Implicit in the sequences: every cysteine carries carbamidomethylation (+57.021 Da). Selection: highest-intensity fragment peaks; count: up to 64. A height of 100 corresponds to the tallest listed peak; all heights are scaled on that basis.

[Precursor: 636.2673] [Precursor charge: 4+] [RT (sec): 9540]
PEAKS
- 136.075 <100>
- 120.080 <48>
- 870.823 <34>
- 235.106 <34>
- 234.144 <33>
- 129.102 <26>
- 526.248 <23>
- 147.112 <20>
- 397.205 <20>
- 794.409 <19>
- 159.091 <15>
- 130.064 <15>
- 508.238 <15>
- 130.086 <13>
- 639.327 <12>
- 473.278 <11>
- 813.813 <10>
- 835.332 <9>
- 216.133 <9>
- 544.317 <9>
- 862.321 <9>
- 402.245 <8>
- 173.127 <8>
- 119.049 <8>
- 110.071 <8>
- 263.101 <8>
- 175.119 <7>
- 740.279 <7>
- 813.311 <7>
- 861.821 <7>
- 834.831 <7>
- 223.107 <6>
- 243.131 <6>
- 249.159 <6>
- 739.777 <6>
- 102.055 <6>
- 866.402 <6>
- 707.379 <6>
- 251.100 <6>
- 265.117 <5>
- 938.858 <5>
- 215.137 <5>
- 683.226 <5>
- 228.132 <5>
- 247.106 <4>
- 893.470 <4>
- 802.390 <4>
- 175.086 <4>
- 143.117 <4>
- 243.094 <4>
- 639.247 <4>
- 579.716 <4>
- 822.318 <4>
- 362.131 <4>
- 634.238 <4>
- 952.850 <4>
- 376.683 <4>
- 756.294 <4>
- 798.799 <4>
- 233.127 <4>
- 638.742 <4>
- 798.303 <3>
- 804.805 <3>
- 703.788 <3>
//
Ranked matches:
- DFICNWLGNHGWSDYLEYSK with a potassium ion in place of a proton (+37.956 Da); the site is not settled (0.40)
- other (0.60)
Precursor neutral mass: 2541.040 Da
Ion assignments: 147.11 [y_1]; 234.14 [y_2]; 397.21 [y_3]; 526.25 [y_4]; 639.33 [y_5]; 802.39 [y_6]; 813.31 [b_13²⁺]; 870.82 [b_14²⁺]; 129.10 [y_1-H2O]; 130.09 [y_1-NH3]; 216.13 [y_2-H2O]; 508.24 [y_4-H2O]; 639.25 [b_10-H2O²⁺]; 804.81 [b_13-NH3²⁺]; 861.82 [b_14-H2O²⁺]; 862.32 [b_14-NH3²⁺]; 215.14 [LE-CO internal]; 223.11 [YS-CO internal]; 243.13 [LE internal]; 251.10 [YS internal]; 102.06 [imm. E]; 110.07 [imm. H]; 120.08 [imm. F]; 136.08 [imm. Y]; 159.09 [imm. W]; 813.81 [b_13²⁺ iso1]

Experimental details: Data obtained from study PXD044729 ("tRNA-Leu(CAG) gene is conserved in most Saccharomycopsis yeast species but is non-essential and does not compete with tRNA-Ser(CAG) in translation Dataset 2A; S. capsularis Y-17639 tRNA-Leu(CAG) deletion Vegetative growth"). organism=Saccharomycopsis capsularis. The sample: strain: NRRL Y-17639; genotype: tRNA-Leu(CAG) deletion; material: cells; medium: YPD agar; time: 3 days vegetative growth. Digestion protease: trypsin. Acquired on Q Exactive with HCD.